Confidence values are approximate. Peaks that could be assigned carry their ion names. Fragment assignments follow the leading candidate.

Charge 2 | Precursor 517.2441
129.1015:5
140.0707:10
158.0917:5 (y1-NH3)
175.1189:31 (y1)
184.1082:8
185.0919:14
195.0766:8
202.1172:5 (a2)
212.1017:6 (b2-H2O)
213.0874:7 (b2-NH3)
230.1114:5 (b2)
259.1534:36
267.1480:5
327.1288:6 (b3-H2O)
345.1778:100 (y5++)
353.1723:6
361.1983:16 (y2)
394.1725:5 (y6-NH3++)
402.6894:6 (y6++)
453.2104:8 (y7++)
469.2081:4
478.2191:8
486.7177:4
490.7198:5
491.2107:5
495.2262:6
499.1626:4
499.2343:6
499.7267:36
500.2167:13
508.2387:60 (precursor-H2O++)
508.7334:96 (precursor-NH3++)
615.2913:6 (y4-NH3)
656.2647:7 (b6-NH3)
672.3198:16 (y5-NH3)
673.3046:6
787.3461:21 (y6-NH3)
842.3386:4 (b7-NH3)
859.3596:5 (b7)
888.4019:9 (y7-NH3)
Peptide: QTDGDRWR
Probability correct: 99%
Other contenders: none
Precursor mass error: -0.1 ppm; Bonds covered: 5 of 7; Measured neutral mass: 1032.474 Da; Order taken from the database: G4-R6

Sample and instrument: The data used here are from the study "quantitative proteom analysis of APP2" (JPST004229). Sample from Arabidopsis thaliana. Proteins were cut into peptides with trypsin. How were the spectra acquired? On Orbitrap Exploris 480, using HCD.